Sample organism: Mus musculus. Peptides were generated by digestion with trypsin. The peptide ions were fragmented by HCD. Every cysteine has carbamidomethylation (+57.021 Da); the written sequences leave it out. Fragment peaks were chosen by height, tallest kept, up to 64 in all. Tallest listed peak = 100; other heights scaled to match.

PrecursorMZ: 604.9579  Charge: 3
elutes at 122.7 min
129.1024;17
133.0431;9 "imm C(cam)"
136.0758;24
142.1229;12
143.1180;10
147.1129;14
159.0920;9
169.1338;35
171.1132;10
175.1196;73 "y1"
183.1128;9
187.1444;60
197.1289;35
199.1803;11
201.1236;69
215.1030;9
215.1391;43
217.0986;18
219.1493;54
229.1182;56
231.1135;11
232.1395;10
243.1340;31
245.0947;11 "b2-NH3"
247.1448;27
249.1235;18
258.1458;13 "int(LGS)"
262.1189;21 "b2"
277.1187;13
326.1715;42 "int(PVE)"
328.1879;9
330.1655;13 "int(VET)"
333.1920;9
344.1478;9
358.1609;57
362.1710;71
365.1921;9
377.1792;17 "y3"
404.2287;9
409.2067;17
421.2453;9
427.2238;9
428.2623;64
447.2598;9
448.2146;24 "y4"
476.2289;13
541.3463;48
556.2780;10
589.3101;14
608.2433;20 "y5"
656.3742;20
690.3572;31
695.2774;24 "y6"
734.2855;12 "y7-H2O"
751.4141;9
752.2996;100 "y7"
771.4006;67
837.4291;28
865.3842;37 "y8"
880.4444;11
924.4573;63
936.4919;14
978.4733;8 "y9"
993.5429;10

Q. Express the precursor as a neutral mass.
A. The value is 1811.852 Da, the product of (m/z − 1.00728) and 3.

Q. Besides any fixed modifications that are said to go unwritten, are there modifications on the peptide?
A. No.

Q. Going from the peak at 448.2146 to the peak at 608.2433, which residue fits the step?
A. The gap equals 160.0287 and corresponds to cysteine (C) with carbamidomethylation, which has a residue mass of 160.0306.

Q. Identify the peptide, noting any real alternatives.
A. FNPVETFLLGSCASDR - secure

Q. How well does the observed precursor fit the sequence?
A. The theoretical m/z is 604.9577, which gives an error of +0.4 ppm.

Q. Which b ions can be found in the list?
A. b2.

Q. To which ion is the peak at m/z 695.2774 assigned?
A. Peak at m/z 695.2774, assigned y6: the last 6 residues (SCASDR), charge 1+.